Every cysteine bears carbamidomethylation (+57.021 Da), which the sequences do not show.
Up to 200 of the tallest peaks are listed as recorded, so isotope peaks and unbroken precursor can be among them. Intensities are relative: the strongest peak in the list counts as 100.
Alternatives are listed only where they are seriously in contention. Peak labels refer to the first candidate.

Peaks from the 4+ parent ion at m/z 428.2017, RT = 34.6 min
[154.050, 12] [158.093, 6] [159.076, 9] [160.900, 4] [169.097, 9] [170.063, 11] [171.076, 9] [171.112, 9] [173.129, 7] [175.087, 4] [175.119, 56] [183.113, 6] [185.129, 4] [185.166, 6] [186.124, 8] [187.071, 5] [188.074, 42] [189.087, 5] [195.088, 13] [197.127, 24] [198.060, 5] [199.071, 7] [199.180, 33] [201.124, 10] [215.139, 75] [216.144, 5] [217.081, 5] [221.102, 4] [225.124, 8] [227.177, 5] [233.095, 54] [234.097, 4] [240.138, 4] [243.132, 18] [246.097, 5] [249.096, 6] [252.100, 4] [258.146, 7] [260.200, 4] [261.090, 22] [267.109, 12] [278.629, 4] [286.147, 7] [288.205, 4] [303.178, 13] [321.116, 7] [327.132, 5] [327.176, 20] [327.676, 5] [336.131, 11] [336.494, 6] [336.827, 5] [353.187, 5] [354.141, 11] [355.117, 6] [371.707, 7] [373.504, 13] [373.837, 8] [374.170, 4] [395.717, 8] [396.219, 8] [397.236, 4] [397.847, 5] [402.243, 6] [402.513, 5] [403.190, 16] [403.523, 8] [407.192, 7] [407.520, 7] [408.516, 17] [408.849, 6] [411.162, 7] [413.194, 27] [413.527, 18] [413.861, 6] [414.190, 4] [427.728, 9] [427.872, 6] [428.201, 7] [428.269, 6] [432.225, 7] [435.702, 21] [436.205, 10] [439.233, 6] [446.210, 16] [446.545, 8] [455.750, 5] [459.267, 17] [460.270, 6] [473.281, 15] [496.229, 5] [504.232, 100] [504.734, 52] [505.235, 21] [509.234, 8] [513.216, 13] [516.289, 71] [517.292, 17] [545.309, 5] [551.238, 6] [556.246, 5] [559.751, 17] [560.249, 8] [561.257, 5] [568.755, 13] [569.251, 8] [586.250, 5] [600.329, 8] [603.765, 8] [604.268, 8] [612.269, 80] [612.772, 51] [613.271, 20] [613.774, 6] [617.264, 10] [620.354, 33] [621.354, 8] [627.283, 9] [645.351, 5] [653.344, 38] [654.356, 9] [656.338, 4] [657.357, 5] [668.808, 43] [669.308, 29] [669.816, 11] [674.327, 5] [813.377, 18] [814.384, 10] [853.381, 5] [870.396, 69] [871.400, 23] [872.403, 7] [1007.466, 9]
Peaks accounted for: y(9)^2+ (504.23), y(11)^2+ (612.27), int(EL-28) (215.14), y(5) (516.29), y(8) (870.40), y(1) (175.12), a(2) (233.10), y(9)^2+ isotope (504.73), y(11)^2+ isotope (612.77), y(12)^2+ (668.81), y(6) (653.34), int(LL-28) (199.18), y(12)^2+ isotope (669.31), y(8) isotope (871.40), b(2) (261.09), y(9)^2+ 2nd isotope (505.24), y(8)^2+ (435.70), y(11)^2+ 2nd isotope (613.27), y(6)^2+ (327.18), int(EL) (243.13), y(7) (813.38), y(4) (459.27), y(5) isotope (517.29), y(10)-18^2+ (559.75), y(11)^3+ (408.52), y(12)^3+ (446.21), int(HG) (195.09), y(2) (303.18), y(10)^2+ (568.76), int(EH) (267.11), int(SEH-18) (336.13), int(SEH) (354.14), y(12)^2+ 2nd isotope (669.82), y(7) isotope (814.38), y(8)^2+ isotope (436.21), int(LS) (201.12), b(11)-18^2+ (617.26), y(9) (1007.47), y(10)^2+ isotope (569.25), y(12)^3+ isotope (446.55), int(EL-18) (225.12), y(10)-18^2+ isotope (560.25), y(2)-17 (286.15), int(LS-28) (173.13), p^4+ (428.20), int(SE-18) (199.07), int(SEHG) (411.16), y(8) 2nd isotope (872.40), y(7)^2+ (407.19), y(11)^2+ 3rd isotope (613.77), int(EH-18) (249.10), y(3) (402.24), y(1)-17 (158.09), y(9)^3+ (336.49), y(4) isotope (460.27), int(HGC) (355.12), int(LS-18) (183.11), y(11)^3+ isotope (408.85), y(9)^3+ isotope (336.83), int(LL) (227.18), int(SE-28) (189.09), y(8)-17 (853.38), int(SE) (217.08), y(6)^2+ isotope (327.68), int(EL-28) isotope (216.14), a(2) isotope (234.10)
Best match: MELLSEHGCHGGVQR (confidence 99%)
Modifications: only the fixed ones
Elemental formula: C69H112N24O23S2
Monoisotopic mass: 1708.7774 Da
Mass error: +0.2 ppm
Matched intensity: 70%
Cleavages seen: 13 of 14
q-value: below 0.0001
From protein: S-formylglutathione hydrolase (frmC, Q1LDX9)
Measured neutral mass: 1708.778 Da
Residues the ladder does not order: M1-E2

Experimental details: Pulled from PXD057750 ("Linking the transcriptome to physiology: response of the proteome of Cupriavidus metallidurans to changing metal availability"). The analysed material came from Cupriavidus metallidurans CH34. The sample: medium: Tris-buffered mineral salt medium with sodium gluconate. Digestion was done with trypsin. Peptides were fragmented with HCD and the spectra were recorded on Orbitrap Exploris 480.